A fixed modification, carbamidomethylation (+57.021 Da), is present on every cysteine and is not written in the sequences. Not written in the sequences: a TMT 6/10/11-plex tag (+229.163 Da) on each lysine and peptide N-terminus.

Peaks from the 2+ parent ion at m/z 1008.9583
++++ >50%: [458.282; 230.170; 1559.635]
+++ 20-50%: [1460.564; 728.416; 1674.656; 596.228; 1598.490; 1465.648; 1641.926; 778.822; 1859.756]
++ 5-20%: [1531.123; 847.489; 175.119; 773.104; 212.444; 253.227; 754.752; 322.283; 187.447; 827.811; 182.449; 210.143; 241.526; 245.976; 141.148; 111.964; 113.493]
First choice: LDVGNFSWGSECCTR
Probability correct: 0.90
Could also be: none
Calculated mass: 2015.9032 Da
Precursor error: -0.6 ppm
Intensity explained: 50%
Measured neutral mass: 2015.902 Da
Order not fixed by the main ion series: G4-N5, F6-E11, C12-T14
Peak labels:
m/z 175.119: y1
m/z 230.170: tag ion
m/z 458.282: b2
m/z 596.228: y4
m/z 728.416: b5
m/z 1460.564: y12
m/z 1559.635: y13
m/z 1674.656: y14

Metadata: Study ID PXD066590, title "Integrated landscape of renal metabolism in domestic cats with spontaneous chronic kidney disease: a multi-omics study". The sample analysed here came from Felis catus. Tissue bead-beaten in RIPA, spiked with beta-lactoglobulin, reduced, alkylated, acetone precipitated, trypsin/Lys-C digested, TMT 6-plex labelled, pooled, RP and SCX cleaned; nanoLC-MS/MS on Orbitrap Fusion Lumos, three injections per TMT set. The sample: material: kidney medulla. The protease here was trypsin. Acquisition was done on Orbitrap Fusion Lumos.